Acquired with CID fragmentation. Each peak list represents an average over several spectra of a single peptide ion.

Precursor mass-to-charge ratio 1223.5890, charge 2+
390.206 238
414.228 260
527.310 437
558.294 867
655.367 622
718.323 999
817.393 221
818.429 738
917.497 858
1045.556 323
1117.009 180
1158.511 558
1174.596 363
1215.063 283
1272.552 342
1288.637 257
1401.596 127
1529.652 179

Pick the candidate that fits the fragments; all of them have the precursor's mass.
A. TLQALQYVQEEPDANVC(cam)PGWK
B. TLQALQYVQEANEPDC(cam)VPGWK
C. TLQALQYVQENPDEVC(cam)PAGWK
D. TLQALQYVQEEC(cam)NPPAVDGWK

Option C.

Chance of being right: 99%
Labelled peaks: y3 at 390.206 | b4 at 414.228 | b5 at 527.310 | y5 at 558.294 | b6 at 655.367 | y6 at 718.323 | y7 at 817.393 | b7 at 818.429 | b8 at 917.497 | b9 at 1045.556 | y10 at 1158.511 | b10 at 1174.596 | prec-17^2+ at 1215.063 | y11 at 1272.552 | b11 at 1288.637 | y12 at 1401.596 | y13 at 1529.652